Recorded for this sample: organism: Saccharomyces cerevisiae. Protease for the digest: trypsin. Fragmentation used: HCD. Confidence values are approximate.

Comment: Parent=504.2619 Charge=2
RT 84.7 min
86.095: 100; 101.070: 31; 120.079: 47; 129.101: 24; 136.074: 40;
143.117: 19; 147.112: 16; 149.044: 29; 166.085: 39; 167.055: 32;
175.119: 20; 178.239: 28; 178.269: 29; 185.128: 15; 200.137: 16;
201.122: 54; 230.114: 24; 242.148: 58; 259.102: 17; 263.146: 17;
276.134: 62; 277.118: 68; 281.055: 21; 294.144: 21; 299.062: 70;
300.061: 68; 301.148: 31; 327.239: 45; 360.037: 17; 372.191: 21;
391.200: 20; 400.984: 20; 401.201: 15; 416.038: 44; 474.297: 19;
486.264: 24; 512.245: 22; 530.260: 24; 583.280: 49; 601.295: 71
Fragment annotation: y(1) at 166.085, y(2) at 294.144, b(2) at 230.114, b(3) at 301.148, b(4) at 372.191, b(6) at 530.260, b(7) at 601.295, y(2)-18 at 276.134, y(2)-17 at 277.118, b(6)-18 at 512.245, b(7)-18 at 583.280, Imm-L/I at 86.095, Imm-Q at 101.070, Imm-F at 120.079
Candidate peptides:
  TQAASAAIQF (near certain)
Molecular formula: C44H70N12O15
Calculated monoisotopic mass: 1006.5084 Da
Mass error: +0.9 ppm
Share of listed intensity explained: 44%
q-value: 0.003
Termini: one end was not made by the enzyme
Order not shown by the fragments: T1-Q2, S5-A6